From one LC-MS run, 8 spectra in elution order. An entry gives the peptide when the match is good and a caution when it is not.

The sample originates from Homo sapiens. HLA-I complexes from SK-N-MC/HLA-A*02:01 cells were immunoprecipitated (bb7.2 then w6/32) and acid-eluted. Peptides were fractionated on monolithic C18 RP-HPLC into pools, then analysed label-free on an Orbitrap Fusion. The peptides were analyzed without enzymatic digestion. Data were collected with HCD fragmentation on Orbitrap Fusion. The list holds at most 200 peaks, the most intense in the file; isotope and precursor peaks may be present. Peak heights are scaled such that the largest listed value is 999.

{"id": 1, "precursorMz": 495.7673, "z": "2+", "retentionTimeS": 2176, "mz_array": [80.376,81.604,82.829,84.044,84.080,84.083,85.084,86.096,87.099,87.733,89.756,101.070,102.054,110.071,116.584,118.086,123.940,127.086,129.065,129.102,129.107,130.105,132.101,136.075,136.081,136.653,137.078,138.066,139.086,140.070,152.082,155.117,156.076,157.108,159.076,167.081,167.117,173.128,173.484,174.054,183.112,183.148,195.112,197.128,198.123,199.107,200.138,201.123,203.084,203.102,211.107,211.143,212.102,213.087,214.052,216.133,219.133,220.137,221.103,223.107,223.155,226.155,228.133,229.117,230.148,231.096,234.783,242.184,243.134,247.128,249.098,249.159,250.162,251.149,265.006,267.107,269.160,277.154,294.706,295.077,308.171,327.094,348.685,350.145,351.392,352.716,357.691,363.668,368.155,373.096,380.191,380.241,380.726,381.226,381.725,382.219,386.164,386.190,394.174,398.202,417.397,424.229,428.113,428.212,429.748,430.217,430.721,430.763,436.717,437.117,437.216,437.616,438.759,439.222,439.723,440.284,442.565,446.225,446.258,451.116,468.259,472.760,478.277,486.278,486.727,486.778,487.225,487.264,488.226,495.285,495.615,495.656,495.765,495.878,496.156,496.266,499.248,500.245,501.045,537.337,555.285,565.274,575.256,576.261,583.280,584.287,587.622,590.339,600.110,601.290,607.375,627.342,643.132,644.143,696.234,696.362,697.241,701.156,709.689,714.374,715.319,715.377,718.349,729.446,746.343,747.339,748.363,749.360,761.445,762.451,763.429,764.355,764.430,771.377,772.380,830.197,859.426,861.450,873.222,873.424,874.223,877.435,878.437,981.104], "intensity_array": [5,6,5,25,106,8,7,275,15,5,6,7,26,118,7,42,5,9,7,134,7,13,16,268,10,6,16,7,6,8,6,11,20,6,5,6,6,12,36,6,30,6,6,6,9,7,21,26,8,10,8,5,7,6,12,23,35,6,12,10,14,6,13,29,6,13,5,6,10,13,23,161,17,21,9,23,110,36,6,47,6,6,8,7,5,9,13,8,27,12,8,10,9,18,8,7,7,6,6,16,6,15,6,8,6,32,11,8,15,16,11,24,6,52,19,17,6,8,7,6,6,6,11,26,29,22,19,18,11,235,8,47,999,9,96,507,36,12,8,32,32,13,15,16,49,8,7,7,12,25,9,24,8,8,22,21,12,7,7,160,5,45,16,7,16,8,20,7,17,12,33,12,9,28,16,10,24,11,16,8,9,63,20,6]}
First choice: LYSKTEHL
Probability correct: 98%
Other possibilities: nothing close
Calculated mass: 989.5182 Da
Precursor mass error: +1.9 ppm
Backbone bonds with an ion: 7 of 7
From protein: Proteasome activator complex subunit 4 (PSME4, Q14997)
Matched peaks: y1 132.101, y2 269.160, y3 398.202, y4 499.248, y5 627.342, y6 714.374, y6++ 357.691, y7 877.435, y7++ 439.222, b2 277.154, b7 859.426, b7++ 430.217, y2-H2O 251.149, y3-H2O 380.191, y6-H2O 696.362, y6-H2O++ 348.685, a2 249.159, parent++ 495.765, int SK-H2O 198.123, int TE-CO 203.102, int TE-H2O 213.087, int SK 216.133, int KT 230.148, int TE 231.096, int EH-H2O 249.098, int EH 267.107, int TEH-H2O 350.145, int TEH 368.155, int SKTE 446.225, immonium E-H2O 84.044, immonium K-NH3 84.080, immonium L/I 86.096, immonium E 102.054, immonium H 110.071, immonium Y 136.075, immonium K-NH3 M+1 85.084, immonium L/I M+1 87.099, immonium Y M+1 137.078, a2 M+1 250.162, b7++ M+1 430.721, y7++ M+1 439.723, parent++ M+1 496.266, y6 M+1 715.377, y7 M+1 878.437

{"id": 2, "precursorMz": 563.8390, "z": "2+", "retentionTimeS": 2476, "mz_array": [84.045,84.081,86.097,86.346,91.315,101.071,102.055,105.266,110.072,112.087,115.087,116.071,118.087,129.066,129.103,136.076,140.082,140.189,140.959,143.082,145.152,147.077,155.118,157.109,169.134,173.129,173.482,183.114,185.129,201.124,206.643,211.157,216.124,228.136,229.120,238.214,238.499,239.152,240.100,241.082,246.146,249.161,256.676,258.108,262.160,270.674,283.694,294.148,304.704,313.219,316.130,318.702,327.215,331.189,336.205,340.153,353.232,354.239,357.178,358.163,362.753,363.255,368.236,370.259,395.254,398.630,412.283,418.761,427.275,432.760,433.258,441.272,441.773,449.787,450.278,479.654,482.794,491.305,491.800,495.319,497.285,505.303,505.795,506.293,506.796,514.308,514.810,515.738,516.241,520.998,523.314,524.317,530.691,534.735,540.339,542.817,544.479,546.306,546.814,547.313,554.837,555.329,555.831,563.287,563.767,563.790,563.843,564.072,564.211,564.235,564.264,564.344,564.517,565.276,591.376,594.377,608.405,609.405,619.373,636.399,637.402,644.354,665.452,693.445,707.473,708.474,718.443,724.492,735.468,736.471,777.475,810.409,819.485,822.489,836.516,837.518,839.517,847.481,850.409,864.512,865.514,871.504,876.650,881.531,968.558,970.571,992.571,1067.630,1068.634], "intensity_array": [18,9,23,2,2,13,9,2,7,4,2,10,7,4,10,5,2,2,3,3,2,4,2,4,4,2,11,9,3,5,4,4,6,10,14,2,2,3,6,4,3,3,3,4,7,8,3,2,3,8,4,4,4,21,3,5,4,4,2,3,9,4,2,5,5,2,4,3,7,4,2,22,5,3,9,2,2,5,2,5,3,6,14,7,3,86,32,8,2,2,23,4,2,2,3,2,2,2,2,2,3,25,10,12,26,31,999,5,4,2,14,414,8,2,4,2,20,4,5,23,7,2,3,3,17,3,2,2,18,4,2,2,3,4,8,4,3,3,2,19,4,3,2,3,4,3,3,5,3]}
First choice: no confident match

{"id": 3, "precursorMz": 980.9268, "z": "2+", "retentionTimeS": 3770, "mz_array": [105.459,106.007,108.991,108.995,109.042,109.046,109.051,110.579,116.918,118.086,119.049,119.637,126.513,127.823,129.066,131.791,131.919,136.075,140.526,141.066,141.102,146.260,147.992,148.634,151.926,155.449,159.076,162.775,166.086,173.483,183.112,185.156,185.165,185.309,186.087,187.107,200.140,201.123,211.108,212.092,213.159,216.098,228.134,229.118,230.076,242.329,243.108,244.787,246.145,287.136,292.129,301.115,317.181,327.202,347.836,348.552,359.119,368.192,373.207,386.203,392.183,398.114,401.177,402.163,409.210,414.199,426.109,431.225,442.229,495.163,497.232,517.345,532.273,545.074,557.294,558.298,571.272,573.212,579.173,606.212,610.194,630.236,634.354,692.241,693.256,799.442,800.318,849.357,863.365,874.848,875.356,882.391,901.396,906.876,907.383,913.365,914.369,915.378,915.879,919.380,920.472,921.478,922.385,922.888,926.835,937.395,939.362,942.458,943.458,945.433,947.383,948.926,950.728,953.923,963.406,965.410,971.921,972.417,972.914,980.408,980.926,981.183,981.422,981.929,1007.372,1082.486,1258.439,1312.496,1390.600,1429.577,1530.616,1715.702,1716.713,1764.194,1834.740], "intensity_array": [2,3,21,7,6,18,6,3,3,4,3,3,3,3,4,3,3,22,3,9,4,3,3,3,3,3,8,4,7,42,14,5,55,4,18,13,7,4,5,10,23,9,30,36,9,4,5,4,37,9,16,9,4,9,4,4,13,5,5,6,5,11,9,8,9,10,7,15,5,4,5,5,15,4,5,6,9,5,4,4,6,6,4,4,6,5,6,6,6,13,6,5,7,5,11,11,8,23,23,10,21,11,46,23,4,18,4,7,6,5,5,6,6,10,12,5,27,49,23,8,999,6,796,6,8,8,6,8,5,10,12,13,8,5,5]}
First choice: unassigned

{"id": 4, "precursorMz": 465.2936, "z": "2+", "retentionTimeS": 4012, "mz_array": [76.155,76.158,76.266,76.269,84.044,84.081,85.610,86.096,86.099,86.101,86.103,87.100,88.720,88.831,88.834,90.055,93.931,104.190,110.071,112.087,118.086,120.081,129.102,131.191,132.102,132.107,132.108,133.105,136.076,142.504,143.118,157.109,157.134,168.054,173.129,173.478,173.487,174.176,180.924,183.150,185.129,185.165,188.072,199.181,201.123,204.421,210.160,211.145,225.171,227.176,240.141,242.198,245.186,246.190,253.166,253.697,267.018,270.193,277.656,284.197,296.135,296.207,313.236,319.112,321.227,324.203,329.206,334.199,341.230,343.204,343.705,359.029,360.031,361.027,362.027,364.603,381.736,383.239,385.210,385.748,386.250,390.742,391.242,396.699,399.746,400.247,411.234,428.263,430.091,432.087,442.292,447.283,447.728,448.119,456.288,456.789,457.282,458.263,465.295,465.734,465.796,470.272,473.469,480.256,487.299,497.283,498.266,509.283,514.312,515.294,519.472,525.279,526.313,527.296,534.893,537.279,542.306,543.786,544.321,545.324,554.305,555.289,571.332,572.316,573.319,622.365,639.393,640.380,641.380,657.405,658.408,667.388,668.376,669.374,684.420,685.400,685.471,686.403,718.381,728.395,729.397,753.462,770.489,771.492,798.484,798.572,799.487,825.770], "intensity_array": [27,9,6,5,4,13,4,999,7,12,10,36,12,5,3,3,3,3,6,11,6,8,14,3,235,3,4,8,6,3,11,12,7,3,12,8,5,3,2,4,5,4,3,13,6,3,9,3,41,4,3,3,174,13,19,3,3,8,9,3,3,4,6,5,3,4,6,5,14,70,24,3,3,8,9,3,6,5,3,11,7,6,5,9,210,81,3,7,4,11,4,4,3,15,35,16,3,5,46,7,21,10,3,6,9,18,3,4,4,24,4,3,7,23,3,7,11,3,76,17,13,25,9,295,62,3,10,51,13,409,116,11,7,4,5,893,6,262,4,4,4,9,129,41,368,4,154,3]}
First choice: RLASSGLLL
Probability correct: 85%
Other possibilities: nothing close
Calculated mass: 928.5706 Da
Precursor mass error: +2.2 ppm
Backbone bonds with an ion: 7 of 8
From protein: Man(5)GlcNAc(2)-PP-dolichol translocation protein RFT1 (RFT1, Q96AA3)
Matched peaks: y1 132.102, y2 245.186, b2 270.193, b3 341.230, b4 428.263, b5 515.294, b6 572.316, b7 685.400, b7++ 343.204, b8 798.484, b8++ 399.746, y2-H2O 227.176, b2-NH3 253.166, b3-NH3 324.203, b4-NH3 411.234, b5-H2O 497.283, b5-NH3 498.266, b6-H2O 554.305, b6-NH3 555.289, b6-H2O++ 277.656, b7-H2O 667.388, b7-NH3 668.376, b7-H2O++ 334.199, b8-H2O++ 390.742, a2 242.198, a3 313.236, a5 487.299, a6 544.321, a7 657.405, a8 770.489, parent-H2O++ 456.288, parent++ 465.295, int LA-CO 157.134, int LA 185.129, int GLL 284.197, immonium L/I 86.096, immonium R-NH3 112.087, y1 M+1 133.105, y2 M+1 246.190, b7++ M+1 343.705, b8-H2O++ M+1 391.242, b8++ M+1 400.247, parent-H2O++ M+1 456.789, parent++ M+1 465.796, a6 M+1 545.324, b6 M+1 573.319, a7 M+1 658.408, b7-NH3 M+1 669.374, b7 M+1 686.403, a8 M+1 771.492, b8 M+1 799.487

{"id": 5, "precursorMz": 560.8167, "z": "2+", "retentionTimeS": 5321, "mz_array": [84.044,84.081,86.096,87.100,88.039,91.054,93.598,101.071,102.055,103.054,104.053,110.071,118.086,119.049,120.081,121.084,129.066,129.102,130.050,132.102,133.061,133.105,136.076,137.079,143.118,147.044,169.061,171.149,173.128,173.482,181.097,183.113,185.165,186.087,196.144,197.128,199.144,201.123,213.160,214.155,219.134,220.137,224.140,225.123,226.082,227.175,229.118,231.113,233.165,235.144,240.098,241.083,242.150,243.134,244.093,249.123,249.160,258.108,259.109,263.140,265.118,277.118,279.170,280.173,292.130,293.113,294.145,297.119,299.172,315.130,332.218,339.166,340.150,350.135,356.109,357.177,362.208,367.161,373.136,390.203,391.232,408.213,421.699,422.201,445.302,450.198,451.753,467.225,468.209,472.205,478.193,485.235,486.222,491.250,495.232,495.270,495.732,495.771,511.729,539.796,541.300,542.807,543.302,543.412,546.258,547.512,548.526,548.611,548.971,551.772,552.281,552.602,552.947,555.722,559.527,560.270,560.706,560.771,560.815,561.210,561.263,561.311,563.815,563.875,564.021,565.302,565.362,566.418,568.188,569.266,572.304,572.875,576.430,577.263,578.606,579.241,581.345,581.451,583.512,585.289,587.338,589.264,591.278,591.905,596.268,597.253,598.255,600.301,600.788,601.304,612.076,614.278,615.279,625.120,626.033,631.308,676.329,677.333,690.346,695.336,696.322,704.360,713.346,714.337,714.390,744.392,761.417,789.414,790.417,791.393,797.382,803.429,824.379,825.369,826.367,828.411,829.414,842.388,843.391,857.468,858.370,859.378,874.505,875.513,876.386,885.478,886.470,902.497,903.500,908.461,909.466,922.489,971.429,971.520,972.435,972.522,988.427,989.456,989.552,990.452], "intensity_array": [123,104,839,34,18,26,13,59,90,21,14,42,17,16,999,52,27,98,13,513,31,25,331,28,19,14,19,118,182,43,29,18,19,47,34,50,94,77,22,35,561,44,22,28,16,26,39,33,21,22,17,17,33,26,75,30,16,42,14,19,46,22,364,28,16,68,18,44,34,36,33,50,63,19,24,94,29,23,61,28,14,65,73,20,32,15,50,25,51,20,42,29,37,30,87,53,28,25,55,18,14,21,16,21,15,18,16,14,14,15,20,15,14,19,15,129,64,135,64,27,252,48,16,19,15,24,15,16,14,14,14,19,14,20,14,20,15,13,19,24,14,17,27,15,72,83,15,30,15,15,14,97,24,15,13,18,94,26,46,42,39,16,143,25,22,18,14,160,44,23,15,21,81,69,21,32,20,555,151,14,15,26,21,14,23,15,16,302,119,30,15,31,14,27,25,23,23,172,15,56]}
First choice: VVYEGQLISI
Probability correct: 98%
Other possibilities: nothing close
Calculated mass: 1119.6176 Da
Precursor mass error: +1.1 ppm
Backbone bonds with an ion: 7 of 9
From protein: Fibronectin (FN1, P02751)
Matched peaks: y1 132.102, y2 219.134, y3 332.218, y4 445.302, y8 922.489, b2 199.144, b3 362.208, b4 491.250, b6 676.329, b7 789.414, b8 902.497, y2-H2O 201.123, b8-NH3 885.478, b9-H2O 971.520, a2 171.149, a7 761.417, a8 874.505, parent++ 560.815, int EGQ-H2O 297.119, int GQL 299.172, int EGQ 315.130, int YEG 350.135, int YEGQ 478.193, immonium E-H2O 84.044, immonium L/I 86.096, immonium Q 101.071, immonium E 102.055, immonium Y 136.076, immonium L/I M+1 87.100, y1 M+1 133.105, immonium Y M+1 137.079, y2 M+1 220.137, b6 M+1 677.333, b7 M+1 790.417, a8 M+1 875.513, b8 M+1 903.500, b9-H2O M+1 972.522

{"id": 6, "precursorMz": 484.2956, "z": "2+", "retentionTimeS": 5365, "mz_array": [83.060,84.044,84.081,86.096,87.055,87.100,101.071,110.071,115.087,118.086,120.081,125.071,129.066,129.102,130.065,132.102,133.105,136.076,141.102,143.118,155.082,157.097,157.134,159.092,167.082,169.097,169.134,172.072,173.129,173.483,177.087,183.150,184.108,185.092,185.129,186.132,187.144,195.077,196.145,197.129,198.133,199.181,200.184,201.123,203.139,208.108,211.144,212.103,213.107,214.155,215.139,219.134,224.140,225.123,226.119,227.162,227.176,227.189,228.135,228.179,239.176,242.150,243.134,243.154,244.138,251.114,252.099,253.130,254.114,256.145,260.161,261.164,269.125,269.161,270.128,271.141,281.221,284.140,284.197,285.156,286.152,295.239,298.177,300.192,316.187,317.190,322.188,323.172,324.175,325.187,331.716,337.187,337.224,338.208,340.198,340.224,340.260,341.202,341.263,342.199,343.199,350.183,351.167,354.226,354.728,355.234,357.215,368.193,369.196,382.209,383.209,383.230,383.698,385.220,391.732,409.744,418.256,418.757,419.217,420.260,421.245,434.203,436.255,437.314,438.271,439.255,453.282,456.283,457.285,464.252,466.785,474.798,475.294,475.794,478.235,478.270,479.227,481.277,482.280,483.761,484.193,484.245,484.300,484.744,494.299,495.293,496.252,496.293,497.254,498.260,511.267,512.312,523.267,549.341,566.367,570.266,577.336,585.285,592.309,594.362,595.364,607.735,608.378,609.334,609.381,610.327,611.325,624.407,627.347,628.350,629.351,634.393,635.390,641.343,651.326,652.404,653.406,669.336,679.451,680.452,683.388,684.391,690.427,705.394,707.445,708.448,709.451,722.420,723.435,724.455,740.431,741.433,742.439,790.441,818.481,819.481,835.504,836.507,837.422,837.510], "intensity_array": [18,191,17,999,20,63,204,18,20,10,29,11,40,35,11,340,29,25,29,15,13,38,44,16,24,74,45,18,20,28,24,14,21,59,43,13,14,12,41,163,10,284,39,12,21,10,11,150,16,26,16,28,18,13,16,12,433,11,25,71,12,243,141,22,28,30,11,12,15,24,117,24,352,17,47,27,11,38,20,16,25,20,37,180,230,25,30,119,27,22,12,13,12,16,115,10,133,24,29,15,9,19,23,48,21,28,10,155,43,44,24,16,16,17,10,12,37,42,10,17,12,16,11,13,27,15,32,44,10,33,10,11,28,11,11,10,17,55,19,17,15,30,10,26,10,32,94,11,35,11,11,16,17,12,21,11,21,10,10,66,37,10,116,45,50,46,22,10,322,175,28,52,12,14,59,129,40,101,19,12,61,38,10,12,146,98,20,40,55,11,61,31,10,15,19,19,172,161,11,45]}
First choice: QLLTPVPSL
Probability correct: 95%
Other possibilities: nothing close
Calculated mass: 966.5750 Da
Precursor mass error: +1.7 ppm
Backbone bonds with an ion: 6 of 8
From protein: Large neutral amino acids transporter small subunit 1 (SLC7A5, Q01650)
Matched peaks: y1 132.102, y2 219.134, y3 316.187, y5 512.312, b2 242.150, b3 355.234, b4 456.283, b6 652.404, y2-H2O 201.123, y3-H2O 298.177, y5-H2O 494.299, b2-H2O 224.140, b2-NH3 225.123, b3-H2O 337.224, b3-NH3 338.208, b4-H2O 438.271, b4-NH3 439.255, b6-H2O 634.393, b8-H2O 818.481, a1 101.071, a2 214.155, a6 624.407, parent-H2O++ 475.294, immonium Q-NH3 84.044, immonium L/I 86.096, immonium L/I M+1 87.100, y1 M+1 133.105, b2 M+1 243.154, y3 M+1 317.190, b4 M+1 457.285, parent-H2O++ M+1 475.794, b6 M+1 653.406, b8-H2O M+1 819.481

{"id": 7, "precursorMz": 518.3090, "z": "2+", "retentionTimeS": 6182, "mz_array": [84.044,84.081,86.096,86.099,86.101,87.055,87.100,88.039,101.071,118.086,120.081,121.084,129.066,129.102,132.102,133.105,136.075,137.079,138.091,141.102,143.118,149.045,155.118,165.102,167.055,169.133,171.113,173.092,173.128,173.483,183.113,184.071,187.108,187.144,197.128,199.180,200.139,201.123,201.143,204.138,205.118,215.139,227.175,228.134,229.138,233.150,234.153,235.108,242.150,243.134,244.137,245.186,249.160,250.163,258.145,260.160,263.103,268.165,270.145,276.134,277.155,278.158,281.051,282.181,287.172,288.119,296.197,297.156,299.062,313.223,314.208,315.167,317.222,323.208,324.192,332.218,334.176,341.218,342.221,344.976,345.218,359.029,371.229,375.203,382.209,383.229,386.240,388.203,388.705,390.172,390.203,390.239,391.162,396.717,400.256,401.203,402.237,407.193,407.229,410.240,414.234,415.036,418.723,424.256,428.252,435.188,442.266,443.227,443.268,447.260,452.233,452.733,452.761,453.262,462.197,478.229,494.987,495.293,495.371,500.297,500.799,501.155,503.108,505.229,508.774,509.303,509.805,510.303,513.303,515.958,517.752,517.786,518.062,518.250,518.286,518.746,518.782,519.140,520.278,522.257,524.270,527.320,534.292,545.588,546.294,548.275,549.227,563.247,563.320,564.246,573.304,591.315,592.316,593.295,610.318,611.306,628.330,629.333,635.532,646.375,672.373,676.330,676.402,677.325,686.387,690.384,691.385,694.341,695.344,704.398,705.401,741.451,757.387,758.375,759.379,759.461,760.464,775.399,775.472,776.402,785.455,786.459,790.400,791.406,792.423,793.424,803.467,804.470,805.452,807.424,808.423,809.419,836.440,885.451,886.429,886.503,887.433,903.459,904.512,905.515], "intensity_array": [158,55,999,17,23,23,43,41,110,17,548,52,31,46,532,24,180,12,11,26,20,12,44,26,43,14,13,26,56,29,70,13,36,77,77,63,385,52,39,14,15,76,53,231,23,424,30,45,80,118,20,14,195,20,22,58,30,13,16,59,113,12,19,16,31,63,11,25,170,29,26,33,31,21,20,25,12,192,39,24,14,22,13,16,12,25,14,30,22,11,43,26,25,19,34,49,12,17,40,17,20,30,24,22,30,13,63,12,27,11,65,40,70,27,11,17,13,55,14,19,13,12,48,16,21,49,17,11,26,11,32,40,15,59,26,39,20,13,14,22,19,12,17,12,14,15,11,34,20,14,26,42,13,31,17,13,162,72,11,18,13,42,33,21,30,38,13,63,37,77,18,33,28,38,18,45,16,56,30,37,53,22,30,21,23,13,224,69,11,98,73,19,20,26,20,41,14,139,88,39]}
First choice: YILGSGLVTL
Probability correct: 95%
Other possibilities: nothing close
Calculated mass: 1034.6012 Da
Precursor mass error: +2.2 ppm
Backbone bonds with an ion: 8 of 9
From protein: Putative phospholipase B-like 2 (PLBD2, Q8NHP8)
Matched peaks: y1 132.102, y2 233.150, y3 332.218, y7 646.375, y8 759.461, b2 277.155, b3 390.239, b4 447.260, b5 534.292, b6 591.315, b7 704.398, b8 803.467, b9 904.512, y2-H2O 215.139, y3-H2O 314.208, y8-H2O 741.451, b6-H2O 573.304, b7-H2O 686.387, b8-H2O 785.455, b9-H2O 886.503, a2 249.160, a6 563.320, a7 676.402, a8 775.472, parent-H2O++ 509.303, int LGS 258.145, int LGSG 315.167, int ILGS 371.229, immonium L/I 86.096, immonium Y 136.075, y1 M+1 133.105, immonium Y M+1 137.079, y2 M+1 234.153, a2 M+1 250.163, b2 M+1 278.158, parent-H2O++ M+1 509.805, parent-H2O++ M+2 510.303, b6 M+1 592.316, b7 M+1 705.401, y8 M+1 760.464, b8-H2O M+1 786.459, b8 M+1 804.470, b9 M+1 905.515
Likely also present: NLLTADFQL [z=2] - b2 228.134, y2 260.160, b3 341.218, y3 407.229, b4 442.266, b5 513.303, y4 522.257, y5 593.295, b6 628.330, y6 694.341, b7 775.399, y7 807.424, b8 903.459

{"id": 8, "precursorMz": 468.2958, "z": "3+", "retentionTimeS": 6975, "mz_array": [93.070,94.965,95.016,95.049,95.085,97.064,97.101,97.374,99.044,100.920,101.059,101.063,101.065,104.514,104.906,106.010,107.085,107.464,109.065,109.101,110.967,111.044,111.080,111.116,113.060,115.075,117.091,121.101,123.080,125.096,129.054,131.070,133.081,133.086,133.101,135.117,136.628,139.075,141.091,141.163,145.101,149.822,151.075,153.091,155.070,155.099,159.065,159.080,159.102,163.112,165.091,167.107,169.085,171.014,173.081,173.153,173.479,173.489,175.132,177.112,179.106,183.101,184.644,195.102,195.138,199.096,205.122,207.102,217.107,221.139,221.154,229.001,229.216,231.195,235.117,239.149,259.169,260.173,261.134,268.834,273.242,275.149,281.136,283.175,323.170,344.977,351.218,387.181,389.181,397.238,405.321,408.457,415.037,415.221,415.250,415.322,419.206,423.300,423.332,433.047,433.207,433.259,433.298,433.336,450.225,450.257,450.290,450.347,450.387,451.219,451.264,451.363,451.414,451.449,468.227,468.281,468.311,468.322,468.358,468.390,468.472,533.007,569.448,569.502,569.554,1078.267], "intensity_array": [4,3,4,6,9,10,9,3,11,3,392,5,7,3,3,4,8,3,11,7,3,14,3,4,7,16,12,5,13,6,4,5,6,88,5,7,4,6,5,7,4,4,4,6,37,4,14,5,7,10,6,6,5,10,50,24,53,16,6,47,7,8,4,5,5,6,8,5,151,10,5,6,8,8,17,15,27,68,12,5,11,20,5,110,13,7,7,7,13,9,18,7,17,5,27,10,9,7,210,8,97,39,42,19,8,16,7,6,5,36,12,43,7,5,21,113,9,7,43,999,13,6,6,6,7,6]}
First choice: none found